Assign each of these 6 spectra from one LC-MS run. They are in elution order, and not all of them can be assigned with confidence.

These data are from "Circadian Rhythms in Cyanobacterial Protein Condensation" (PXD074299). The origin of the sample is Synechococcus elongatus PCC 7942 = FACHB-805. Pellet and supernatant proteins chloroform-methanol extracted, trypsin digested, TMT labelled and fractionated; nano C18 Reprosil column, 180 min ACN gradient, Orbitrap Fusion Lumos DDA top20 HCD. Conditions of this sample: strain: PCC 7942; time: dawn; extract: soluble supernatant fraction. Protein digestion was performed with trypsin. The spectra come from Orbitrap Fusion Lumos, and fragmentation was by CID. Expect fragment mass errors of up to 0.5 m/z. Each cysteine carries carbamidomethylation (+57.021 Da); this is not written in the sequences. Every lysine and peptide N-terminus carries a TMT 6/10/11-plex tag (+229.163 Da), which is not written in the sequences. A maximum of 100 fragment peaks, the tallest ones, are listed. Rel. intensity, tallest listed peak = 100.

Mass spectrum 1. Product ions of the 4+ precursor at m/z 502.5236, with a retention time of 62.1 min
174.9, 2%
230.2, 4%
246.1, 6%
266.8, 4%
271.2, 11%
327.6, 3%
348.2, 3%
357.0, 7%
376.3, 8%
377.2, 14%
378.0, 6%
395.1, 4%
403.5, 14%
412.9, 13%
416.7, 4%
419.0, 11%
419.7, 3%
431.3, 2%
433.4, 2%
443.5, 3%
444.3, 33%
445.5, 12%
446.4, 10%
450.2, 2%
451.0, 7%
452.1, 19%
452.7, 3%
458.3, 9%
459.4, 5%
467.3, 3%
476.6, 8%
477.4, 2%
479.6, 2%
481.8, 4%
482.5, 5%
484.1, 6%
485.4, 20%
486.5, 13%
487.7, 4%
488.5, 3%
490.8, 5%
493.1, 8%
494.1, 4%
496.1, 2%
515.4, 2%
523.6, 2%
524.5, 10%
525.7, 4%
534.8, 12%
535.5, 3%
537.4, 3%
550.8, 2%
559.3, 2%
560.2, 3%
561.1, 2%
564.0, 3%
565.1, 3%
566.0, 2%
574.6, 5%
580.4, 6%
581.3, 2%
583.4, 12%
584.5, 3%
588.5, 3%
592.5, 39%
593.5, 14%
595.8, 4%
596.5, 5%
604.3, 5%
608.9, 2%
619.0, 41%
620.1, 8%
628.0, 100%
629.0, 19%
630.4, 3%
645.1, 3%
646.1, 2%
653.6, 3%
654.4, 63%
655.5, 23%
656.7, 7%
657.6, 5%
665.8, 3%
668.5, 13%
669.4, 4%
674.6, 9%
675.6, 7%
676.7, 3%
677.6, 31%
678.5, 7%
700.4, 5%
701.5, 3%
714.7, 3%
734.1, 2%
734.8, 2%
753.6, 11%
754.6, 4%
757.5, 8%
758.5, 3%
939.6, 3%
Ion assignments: y1+ +K at 376.3, y3+ +GM[Oxidation] at 580.4, y6++ +HHN[Deamidated] at 485.4, y7++ +V at 534.8, y8++ +D at 592.5, y9++ +A at 628.0, y9+++ at 419.0, y10++ +V at 677.6, y10+++ at 452.1, b2+ +DV at 444.3, b3++ +P at 271.2, b4+ +L at 654.4, b5+ +V at 753.6, b7+ +AD at 939.6, y8-H2O++ at 583.4, y9-H2O++ at 619.0, y10-H2O++ at 668.5, y3+ M+1 at 581.3, b4+ M+1 at 655.5, b5+ M+1 at 754.6
Proposed peptides:
#1 DVPLVADVHHN[Deamidated]GM[Oxidation]K	0.95
Elemental formula: C82[13C]8H145N21[15N]2O26S
Calculated monoisotopic mass: 2006.0661 Da
Source protein: 4-hydroxy-3-methylbut-2-en-1-yl diphosphate synthase (ferredoxin) (ispG, Q31QC4)

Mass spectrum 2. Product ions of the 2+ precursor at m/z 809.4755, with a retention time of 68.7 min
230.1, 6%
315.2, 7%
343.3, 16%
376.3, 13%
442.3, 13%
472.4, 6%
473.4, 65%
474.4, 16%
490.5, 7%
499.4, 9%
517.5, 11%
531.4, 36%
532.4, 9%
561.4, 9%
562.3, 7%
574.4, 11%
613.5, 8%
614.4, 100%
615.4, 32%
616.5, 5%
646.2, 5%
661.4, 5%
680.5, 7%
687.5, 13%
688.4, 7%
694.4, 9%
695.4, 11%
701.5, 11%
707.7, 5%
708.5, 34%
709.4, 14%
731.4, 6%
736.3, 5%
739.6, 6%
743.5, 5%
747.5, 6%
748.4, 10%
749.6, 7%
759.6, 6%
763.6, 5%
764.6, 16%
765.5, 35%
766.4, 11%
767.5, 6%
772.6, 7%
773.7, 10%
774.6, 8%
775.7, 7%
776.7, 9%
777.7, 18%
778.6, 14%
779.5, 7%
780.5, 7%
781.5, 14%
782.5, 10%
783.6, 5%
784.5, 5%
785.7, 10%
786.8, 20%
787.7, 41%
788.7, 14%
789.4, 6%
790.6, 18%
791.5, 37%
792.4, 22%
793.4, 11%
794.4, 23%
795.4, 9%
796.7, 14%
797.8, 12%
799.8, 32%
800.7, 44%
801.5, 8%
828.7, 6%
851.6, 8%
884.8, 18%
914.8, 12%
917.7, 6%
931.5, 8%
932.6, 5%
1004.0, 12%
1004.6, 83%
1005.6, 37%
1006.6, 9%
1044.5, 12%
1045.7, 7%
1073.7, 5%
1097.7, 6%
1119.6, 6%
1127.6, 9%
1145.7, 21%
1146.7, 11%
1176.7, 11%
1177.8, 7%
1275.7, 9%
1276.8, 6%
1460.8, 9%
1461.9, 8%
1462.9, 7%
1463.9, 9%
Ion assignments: y1+ +K at 376.3, y2+ +P at 473.4, y3+ +T at 574.4, y4+ +L at 687.5, y6+ +TE at 917.7, y7+ +S at 1004.6, y8+ +N[Deamidated] at 1119.6, y9+ +G at 1176.7, y10+ +V at 1275.7, b1+ +L at 343.3, b2+ +V at 442.3, b3+ +G at 499.4, b4+ +N[Deamidated] at 614.4, b5+ +S at 701.5, b7+ +TE at 931.5, b8+ +L at 1044.5, b9+ +T at 1145.7, b9-H2O+ at 1127.6, a1+ at 315.2, precursor-H2O++ at 800.7, y2+ M+1 at 474.4, b4+ M+1 at 615.4, y4+ M+1 at 688.4, b7+ M+1 at 932.6, y7+ M+1 at 1005.6, b8+ M+1 at 1045.7, b9+ M+1 at 1146.7, y9+ M+1 at 1177.8, y10+ M+1 at 1276.8
Proposed peptides:
#1 LVGN[Deamidated]STELTPK	0.99
Elemental formula: C66[13C]8H126N14[15N]2O23
Calculated monoisotopic mass: 1616.9391 Da
Source protein: Carboxymethylenebutenolidase (Synpcc7942_0969, Q31PM0)

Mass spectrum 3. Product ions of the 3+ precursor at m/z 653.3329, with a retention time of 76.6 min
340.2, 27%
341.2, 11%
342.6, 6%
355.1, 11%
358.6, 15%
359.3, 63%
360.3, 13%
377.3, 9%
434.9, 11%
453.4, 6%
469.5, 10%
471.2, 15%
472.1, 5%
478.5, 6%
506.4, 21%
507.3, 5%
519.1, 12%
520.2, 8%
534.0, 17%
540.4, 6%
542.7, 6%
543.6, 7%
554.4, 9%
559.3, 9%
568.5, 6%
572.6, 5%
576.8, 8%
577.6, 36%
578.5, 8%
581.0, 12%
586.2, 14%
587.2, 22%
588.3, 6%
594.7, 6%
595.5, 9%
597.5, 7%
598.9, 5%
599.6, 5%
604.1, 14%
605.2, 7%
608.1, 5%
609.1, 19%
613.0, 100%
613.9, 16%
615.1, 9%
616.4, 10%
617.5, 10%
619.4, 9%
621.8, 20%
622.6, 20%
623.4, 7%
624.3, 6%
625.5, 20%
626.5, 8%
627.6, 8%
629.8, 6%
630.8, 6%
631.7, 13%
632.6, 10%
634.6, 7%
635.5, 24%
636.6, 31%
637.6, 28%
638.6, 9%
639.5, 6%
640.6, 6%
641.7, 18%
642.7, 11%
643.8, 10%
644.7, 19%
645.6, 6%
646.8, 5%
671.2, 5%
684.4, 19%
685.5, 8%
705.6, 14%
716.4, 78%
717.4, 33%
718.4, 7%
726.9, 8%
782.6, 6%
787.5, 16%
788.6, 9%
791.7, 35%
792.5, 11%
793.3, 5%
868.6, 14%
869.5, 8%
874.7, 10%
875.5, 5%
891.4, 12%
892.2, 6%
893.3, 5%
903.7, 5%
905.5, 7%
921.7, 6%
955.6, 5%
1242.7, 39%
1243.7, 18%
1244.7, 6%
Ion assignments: y2+ +W[Oxidation]R at 377.3, y3+ +E at 506.4, y4+ +L at 619.4, y5+ +P at 716.4, y6+ +A at 787.5, y7+ +S at 874.7, b4+ at 634.6, b5+ +A at 705.6, b6+ +Y at 868.6, b7+ +S at 955.6, b7++ at 478.5, b10+ +ESA at 1242.7, b13++ +PLE at 791.7, y2-H2O+ at 359.3, b4-H2O+ at 616.4, b7-H2O++ at 469.5, b8-H2O++ at 534.0, b9-H2O++ at 577.6, b10-H2O++ at 613.0, y2-H2O+ M+1 at 360.3, y3+ M+1 at 507.3, y5+ M+1 at 717.4, y6+ M+1 at 788.6, b6+ M+1 at 869.5, y7+ M+1 at 875.5, b10+ M+1 at 1243.7
Proposed peptides:
#1 LGFSAYSESAPLEW[Oxidation]R	0.75

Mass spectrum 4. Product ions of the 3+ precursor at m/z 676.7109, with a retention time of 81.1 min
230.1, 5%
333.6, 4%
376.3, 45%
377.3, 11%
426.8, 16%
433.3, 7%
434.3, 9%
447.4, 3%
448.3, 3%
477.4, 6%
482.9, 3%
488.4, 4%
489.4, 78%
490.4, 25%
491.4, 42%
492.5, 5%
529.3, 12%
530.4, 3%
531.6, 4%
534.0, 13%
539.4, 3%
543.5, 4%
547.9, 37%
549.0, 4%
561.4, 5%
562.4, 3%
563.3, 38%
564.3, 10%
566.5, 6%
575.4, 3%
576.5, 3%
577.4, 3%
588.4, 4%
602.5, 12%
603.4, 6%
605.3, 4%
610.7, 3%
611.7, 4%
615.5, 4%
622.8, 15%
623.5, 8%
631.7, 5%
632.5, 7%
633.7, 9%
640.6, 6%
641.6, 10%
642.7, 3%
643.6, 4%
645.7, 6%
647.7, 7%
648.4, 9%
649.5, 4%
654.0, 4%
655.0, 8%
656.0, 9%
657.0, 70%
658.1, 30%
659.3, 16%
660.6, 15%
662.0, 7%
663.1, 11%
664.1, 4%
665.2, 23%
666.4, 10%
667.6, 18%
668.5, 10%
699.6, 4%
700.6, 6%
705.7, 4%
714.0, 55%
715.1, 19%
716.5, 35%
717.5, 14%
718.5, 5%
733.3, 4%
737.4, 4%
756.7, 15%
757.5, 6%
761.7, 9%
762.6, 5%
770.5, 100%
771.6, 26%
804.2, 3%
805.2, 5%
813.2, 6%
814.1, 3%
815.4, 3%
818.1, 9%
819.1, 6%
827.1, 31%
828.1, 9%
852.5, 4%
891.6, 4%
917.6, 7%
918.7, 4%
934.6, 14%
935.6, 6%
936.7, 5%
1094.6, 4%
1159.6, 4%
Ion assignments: y1+ +K at 376.3, y2+ +L at 489.4, y3+ +L at 602.5, y4+ +N at 716.5, y5+ +W[Dioxidation] at 934.6, b3+ +VAE at 529.3, b5+ +HA at 737.4, b6+ +D at 852.5, b6++ at 426.8, b7++ +E at 491.4, b8+ +I at 1094.6, b8++ at 547.9, b9++ +W[Dioxidation] at 657.0, b10++ +N at 714.0, b11++ +L at 770.5, b12++ +L at 827.1, b4-H2O+ at 648.4, b12-H2O++ at 818.1, y1+ M+1 at 377.3, y2+ M+1 at 490.4, b3+ M+1 at 530.4, y3+ M+1 at 603.4, b4-H2O+ M+1 at 649.5, y4+ M+1 at 717.5, y5+ M+1 at 935.6
Proposed peptides:
#1 VAEHADEIW[Dioxidation]NLLK	0.90
Elemental formula: C86[13C]8H148N20[15N]2O27
Calculated monoisotopic mass: 2027.1093 Da
Source protein: Ferredoxin--NADP reductase (Synpcc7942_0978, Q31PL1)

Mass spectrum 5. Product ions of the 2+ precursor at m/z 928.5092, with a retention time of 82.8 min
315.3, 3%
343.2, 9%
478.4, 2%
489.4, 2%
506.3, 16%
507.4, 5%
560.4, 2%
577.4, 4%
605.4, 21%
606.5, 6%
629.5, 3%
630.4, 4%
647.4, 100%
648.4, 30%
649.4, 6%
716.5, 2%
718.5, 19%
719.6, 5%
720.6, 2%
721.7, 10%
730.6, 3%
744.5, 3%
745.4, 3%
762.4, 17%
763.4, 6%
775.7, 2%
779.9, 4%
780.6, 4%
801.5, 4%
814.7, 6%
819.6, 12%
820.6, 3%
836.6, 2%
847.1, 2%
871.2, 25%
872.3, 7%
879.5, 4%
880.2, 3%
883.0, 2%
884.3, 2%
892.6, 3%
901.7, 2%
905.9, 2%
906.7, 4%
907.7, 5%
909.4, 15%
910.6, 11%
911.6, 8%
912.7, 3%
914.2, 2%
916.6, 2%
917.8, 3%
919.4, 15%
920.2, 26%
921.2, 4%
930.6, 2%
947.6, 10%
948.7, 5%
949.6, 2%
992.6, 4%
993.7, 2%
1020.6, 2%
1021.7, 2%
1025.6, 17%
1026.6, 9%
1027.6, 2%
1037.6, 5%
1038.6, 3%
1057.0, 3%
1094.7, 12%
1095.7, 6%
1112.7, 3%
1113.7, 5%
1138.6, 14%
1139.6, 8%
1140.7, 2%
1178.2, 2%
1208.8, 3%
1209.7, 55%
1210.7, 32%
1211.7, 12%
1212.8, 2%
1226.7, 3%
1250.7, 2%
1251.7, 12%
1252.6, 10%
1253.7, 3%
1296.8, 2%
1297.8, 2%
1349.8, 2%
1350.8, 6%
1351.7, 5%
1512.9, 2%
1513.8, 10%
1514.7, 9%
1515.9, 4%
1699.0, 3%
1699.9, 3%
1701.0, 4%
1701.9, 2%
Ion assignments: y4+ at 489.4, y5+ +A at 560.4, y6+ +S at 647.4, y7+ +N[Deamidated] at 762.4, y8+ +F at 909.4, y9+ +Q at 1037.6, y10+ +T at 1138.6, y11+ +L at 1251.7, y13+ +YV at 1513.8, b1+ +I at 343.2, b2+ +Y at 506.3, b3+ +V at 605.4, b4+ +L at 718.5, b5+ +T at 819.6, b6+ +Q at 947.6, b7+ +F at 1094.7, b8+ +N[Deamidated] at 1209.7, b9+ +S at 1296.8, y6-NH3+ at 630.4, y7-NH3+ at 745.4, b5-H2O+ at 801.5, b6-NH3+ at 930.6, b10-H2O+ at 1349.8, a1+ at 315.3, a2+ at 478.4, a3+ at 577.4, precursor-H2O++ at 919.4, b2+ M+1 at 507.4, b3+ M+1 at 606.5, y6+ M+1 at 648.4, b4+ M+1 at 719.6, y7+ M+1 at 763.4, b5+ M+1 at 820.6, y8+ M+1 at 910.6, b6+ M+1 at 948.7, y9+ M+1 at 1038.6, b7+ M+1 at 1095.7, y10+ M+1 at 1139.6, b8+ M+1 at 1210.7, y11+ M+1 at 1252.6, b9+ M+1 at 1297.8, y13+ M+1 at 1514.7
Proposed peptides:
#1 IYVLTQFN[Deamidated]SASLNR	0.99
Elemental formula: C81[13C]4H135N20[15N]O25
Calculated monoisotopic mass: 1855.0043 Da
Source protein: Glucose-1-phosphate adenylyltransferase (glgC, Q31QN4)

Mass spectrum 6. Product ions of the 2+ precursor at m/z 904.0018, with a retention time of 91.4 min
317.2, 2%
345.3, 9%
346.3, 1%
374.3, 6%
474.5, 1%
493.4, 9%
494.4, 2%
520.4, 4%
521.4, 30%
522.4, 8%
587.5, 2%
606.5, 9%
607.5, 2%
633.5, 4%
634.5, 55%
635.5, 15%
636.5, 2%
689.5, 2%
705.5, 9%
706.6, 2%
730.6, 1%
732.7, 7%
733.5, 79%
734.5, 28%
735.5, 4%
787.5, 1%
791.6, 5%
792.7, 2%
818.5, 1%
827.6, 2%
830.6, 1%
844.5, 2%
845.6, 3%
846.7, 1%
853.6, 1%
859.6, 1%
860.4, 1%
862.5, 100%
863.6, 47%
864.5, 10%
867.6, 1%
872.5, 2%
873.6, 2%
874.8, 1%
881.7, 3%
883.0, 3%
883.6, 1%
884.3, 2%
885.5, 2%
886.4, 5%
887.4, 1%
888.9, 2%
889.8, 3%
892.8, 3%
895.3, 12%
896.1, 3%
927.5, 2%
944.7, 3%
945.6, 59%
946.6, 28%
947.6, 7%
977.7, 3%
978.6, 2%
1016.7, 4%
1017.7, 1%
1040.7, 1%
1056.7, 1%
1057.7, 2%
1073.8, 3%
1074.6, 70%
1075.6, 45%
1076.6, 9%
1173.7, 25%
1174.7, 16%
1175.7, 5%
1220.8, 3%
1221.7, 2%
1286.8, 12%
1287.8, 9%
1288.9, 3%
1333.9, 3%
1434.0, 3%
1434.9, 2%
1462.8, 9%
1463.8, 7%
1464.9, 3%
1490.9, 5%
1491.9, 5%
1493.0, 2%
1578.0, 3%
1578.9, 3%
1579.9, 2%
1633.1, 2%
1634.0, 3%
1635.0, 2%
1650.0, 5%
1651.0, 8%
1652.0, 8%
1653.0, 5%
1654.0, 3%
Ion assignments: y3+ +GLR at 345.3, y5+ +LE at 587.5, y6+ +F at 734.5, y7+ +G at 791.6, y8+ +A at 862.5, y9+ +D at 977.7, y10+ +P at 1074.6, y11+ +V at 1173.7, y12+ +I at 1286.8, y13+ +F at 1434.0, y14+ +G at 1490.9, b1+ +S at 317.2, b2+ +G at 374.3, b3+ +F at 521.4, b4+ +I at 634.5, b5+ +V at 733.5, b7+ +PD at 945.6, b8+ +A at 1016.7, b10+ +GF at 1220.8, b11+ +L at 1333.9, b12+ +E at 1462.8, b14+ +GL at 1633.1, y8-NH3+ at 845.6, y10-NH3+ at 1057.7, a3+ at 493.4, a4+ at 606.5, a5+ at 705.5, precursor-H2O++ at 895.3, b3+ M+1 at 522.4, b4+ M+1 at 635.5, y6+ M+1 at 735.5, y7+ M+1 at 792.7, y8-NH3+ M+1 at 846.7, y8+ M+1 at 863.6, b7+ M+1 at 946.6, y9+ M+1 at 978.6, b8+ M+1 at 1017.7, y10+ M+1 at 1075.6, y11+ M+1 at 1174.7, b10+ M+1 at 1221.7, y12+ M+1 at 1287.8, b12+ M+1 at 1463.8
Proposed peptides:
#1 SGFIVPDAGFLEGLR	0.99
Elemental formula: C81[13C]4H132N19[15N]O23
Calculated monoisotopic mass: 1805.9879 Da